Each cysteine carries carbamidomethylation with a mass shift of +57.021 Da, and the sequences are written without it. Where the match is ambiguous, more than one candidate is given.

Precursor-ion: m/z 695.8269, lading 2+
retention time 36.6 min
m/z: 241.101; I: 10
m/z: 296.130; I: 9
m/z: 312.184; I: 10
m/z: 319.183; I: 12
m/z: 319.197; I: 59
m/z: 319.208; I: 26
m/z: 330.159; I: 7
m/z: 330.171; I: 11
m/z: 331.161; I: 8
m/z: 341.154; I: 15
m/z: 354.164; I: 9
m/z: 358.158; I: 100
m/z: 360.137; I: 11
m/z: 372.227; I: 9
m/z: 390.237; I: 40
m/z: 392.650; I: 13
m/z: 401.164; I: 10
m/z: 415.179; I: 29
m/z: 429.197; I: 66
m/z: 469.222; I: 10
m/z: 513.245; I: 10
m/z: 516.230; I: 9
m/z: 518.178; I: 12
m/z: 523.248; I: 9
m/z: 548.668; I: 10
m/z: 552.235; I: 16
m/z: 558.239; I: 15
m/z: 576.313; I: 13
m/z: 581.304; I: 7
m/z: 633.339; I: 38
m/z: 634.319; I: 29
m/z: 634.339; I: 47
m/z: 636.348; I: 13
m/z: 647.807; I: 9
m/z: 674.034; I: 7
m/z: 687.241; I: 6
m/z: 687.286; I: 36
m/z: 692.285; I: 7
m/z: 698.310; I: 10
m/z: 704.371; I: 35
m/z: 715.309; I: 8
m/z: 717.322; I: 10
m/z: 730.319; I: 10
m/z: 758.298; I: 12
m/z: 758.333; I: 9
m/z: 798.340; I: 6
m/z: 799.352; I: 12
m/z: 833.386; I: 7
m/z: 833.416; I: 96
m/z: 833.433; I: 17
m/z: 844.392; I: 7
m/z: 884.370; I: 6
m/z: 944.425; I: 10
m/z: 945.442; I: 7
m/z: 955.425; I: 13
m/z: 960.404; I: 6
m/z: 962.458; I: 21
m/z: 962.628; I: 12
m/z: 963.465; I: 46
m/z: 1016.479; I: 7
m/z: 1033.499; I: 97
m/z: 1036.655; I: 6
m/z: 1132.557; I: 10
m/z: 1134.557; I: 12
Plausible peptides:
- (+42.01)-TDVAEEAGWATAK (confidence 0.99)
Chemical formula: C60H91N15O23
Precursor error: -1.4 ppm
Explained intensity: 57%
Protein: Acetylglutamate kinase (argB, B8GYF5)
Location: 2-14
Species: Caulobacter vibrioides
Observed mass: 1389.639 Da
Peak labels: 319.197 = y3, 330.171 = a3, 358.158 = b3, 372.227 = y4-H2O, 390.237 = y4, 401.164 = int AEEA, 415.179 = int DVAE, 429.197 = b4, 558.239 = b5, 576.313 = y5, 633.339 = y6, 687.286 = b6, 704.371 = y7, 758.333 = b7, 833.416 = y8, 945.442 = y9-NH3, 962.458 = y9, 1016.479 = y10-NH3, 1033.499 = y10, 1132.557 = y11

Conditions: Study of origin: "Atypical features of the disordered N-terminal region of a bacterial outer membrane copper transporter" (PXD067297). The material is from Caulobacter vibrioides NA1000. The sample: strain: NA1000; medium: PYE. Proteins were cut into peptides with trypsin. Spectrometer: timsTOF Pro.